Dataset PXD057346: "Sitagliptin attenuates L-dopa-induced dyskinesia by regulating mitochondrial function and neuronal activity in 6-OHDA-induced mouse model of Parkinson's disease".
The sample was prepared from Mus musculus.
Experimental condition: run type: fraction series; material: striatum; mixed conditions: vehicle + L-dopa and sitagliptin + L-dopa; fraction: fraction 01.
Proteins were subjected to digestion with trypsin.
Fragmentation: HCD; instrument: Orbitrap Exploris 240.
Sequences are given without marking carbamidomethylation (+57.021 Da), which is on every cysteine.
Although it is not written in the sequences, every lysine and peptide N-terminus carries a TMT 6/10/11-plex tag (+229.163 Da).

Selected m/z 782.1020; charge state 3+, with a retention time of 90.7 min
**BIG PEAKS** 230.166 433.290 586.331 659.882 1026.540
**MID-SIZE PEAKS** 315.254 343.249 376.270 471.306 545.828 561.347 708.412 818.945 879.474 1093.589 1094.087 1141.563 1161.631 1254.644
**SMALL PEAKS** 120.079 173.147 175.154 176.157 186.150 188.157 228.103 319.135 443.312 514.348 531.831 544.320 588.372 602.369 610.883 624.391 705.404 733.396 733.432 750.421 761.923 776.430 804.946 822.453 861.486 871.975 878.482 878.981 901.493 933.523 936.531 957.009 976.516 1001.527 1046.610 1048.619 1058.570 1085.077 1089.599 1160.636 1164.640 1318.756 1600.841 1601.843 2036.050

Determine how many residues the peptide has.
Residues: 14.

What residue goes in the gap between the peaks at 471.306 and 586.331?
The separation is 115.025, consistent with aspartate (D) at residue mass 115.027.

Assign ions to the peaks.
y1: 376.27
y2: 433.29
y3: 561.35
y4: 708.41
y5: 822.45
y6: 879.47
y7: 1026.54
y8: 1141.56
y9: 1254.64
y13++: 1001.53
b1: 343.25
b2: 471.31
b3: 586.33
b4: 733.40
b5++: 545.83
b6++: 602.37
b7: 1318.76
b7++: 659.88
b9++: 761.92
b10++: 818.95
y3-NH3: 544.32
a1: 315.25
a2: 443.31
a4: 705.40
precursor-NH3+++: 776.43
int FGN: 319.14
int DFKL: 733.43
imm(F): 120.08
intact tag: 230.17

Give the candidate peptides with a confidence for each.
LQDFKLDFGNFQGK, probability 0.99

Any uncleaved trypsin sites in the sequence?
The number of missed sites is 1: after K5.

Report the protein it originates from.
Gamma-glutamylcyclotransferase (Ggct, Q9D7X8), residues 46 to 59.

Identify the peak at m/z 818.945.
Ion b10++ is the peak at m/z 818.945: the first 10 residues (LQDFKLDFGN), charge 2+.